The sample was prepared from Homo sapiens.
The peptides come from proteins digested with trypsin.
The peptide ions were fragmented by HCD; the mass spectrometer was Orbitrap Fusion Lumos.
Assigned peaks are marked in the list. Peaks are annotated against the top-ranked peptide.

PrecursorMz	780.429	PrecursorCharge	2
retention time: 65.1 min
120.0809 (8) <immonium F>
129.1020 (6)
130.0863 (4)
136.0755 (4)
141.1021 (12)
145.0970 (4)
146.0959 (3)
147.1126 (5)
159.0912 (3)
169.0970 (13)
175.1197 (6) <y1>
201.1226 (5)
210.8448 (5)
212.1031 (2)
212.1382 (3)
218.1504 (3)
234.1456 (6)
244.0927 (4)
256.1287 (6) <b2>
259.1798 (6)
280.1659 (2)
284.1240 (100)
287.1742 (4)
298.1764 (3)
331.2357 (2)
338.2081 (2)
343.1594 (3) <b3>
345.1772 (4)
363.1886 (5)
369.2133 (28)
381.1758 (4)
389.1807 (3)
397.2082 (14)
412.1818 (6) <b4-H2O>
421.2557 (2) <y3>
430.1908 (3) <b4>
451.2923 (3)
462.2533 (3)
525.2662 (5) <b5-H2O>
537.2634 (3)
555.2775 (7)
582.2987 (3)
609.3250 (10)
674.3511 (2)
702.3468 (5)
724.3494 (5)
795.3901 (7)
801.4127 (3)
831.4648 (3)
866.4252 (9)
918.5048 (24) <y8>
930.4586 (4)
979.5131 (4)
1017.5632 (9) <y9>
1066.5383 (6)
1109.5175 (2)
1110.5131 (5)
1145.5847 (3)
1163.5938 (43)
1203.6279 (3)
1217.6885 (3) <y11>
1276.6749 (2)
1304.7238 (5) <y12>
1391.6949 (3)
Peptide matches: {"(+26.02)-TQSSLVPALTDFVR": "strong, 90%"}
PTMs: an acetaldehyde adduct on the N-terminus
Calculated mass: 1558.8355 Da
Cleavages seen: 7 of 13
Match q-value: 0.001
Protein: Protein CutA (CUTA, O60888)
Position in protein: 125-138
Taxon: Homo sapiens
Observed mass: 1558.843 Da